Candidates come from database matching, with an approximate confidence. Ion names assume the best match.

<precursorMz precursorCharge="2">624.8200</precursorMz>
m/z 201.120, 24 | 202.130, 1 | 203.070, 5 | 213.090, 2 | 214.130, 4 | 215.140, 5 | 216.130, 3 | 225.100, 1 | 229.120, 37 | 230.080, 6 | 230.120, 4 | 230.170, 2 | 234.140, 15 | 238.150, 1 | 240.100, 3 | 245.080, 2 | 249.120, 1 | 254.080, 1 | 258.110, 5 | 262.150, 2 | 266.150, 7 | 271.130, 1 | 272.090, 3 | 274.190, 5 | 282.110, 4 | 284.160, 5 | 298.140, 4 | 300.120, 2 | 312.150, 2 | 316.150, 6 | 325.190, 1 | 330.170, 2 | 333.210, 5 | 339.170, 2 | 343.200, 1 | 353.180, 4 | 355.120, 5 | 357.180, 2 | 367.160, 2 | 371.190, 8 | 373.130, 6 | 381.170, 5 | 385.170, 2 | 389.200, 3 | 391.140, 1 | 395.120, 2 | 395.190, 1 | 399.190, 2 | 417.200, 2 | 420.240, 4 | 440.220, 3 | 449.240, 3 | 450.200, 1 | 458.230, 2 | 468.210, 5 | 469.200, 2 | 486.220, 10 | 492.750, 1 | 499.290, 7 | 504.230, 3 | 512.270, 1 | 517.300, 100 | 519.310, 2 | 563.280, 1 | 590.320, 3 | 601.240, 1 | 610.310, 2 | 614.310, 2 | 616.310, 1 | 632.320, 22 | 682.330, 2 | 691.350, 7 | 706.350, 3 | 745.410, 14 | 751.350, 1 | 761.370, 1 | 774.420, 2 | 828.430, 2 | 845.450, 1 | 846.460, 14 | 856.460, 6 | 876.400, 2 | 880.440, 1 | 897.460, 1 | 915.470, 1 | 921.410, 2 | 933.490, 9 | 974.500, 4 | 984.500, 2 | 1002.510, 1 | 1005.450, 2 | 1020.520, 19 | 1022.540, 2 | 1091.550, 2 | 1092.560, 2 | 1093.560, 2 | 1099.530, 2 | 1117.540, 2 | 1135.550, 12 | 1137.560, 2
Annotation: 201.120 is a(2)+; 215.140 is int. TI; 216.130 is y(2)-H2O+; 229.120 is b(2)+; 266.150 is int. PSV-H2O; 282.110 is int. DPS-H2O; 284.160 is int. PSV; 298.140 is b(3)-H2O+; 300.120 is int. DPS; 316.150 is b(3)+; 333.210 is y(3)+; 371.190 is int. PSVS; 385.170 is b(4)-H2O+; 389.200 is int. SSTI; 399.190 is int. DPSV; 417.200 is int. STID; 420.240 is y(4)+; 486.220 is b(5)-H2O+; 499.290 is y(5)-H2O+; 504.230 is b(5)+; 517.300 is y(5)+; 614.310 is y(6)-H2O+; 616.310 is prec-NH3++; 632.320 is y(6)+; 745.410 is y(7)+; 846.460 is y(8)+; 915.470 is y(9)-H2O+; 933.490 is y(9)+; 1002.510 is y(10)-H2O+; 1020.520 is y(10)+; 1117.540 is y(11)-H2O+; 1135.550 is y(11)+
Interpretation: IDSSTIDPSVSK
Assignment confidence: firm
Chemical formula: C52H89N13O22 | Share of listed intensity explained: 66% | Cleavages seen: 9 of 11 | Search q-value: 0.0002 | Protein match: 3-hydroxyisobutyrate dehydrogenase, mitochondrial (Hibadh, P29266) | Protein positions: 129-140 | Species: Rattus norvegicus

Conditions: The sample under study is from Rattus norvegicus. The enzyme used for digestion was trypsin. The instrument used was Q Exactive HF-X.